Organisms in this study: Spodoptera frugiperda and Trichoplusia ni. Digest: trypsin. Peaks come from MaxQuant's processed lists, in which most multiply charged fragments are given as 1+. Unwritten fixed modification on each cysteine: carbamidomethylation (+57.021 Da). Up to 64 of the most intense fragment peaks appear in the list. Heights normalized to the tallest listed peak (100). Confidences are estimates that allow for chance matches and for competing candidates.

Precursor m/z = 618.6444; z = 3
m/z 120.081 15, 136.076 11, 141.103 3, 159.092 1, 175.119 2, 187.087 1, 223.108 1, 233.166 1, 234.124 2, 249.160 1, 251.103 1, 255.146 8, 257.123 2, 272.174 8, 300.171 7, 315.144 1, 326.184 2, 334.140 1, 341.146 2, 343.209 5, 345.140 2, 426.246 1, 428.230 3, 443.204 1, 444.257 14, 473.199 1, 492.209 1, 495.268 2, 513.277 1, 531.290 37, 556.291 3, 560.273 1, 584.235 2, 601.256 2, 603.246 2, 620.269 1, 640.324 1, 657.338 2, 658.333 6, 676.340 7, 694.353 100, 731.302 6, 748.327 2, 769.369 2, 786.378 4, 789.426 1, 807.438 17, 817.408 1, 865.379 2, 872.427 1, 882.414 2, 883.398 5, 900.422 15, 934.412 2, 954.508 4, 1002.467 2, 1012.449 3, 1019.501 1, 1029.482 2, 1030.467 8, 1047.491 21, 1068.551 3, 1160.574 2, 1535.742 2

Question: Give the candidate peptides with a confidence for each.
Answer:
#1 LWQQTENFIYSTAPR (0.99)

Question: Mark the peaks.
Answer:
  694.353 y6+
  531.290 y5+
  1047.491 b8+
  807.438 y7+
  120.081 immonium F
  900.422 b7+
  444.257 y4+
  136.076 immonium Y
  255.146 y2-NH3+
  272.174 y2+
  1030.467 b8-NH3+
  300.171 b2+
  676.340 y6-H2O+
  883.398 b7-NH3+
  343.209 y3+
  786.378 b6+
  954.508 y8+
  428.230 b3+
  556.291 b4+
  1068.551 y9+
  1029.482 b8-H2O+
  257.123 QQ internal
  657.338 b5+
  769.369 y13-NH3++
  345.140 TEN internal
  1160.574 b9+
  882.414 b7-H2O+
  326.184 y3-NH3+
  175.119 y1+
  315.144 WQ internal
  426.246 y4-H2O+
  223.108 YS-CO internal
  513.277 y5-H2O+
  251.103 YS internal
  159.092 immonium W
  473.199 QTEN internal
  872.427 a7+
  1019.501 a8+
  443.204 WQQ internal
  789.426 y7-H2O+
  492.209 TENF internal

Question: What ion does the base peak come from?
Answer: m/z 694.353 = y6+; the last 6 residues (YSTAPR), charge 1+.

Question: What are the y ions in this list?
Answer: y1, y2, y3, y4, y5, y6, y7, y8 and y9.

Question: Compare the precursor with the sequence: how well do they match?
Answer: Taking 618.6442 as the calculated m/z, the error equals +0.3 ppm.

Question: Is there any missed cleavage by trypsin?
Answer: No missed cleavages.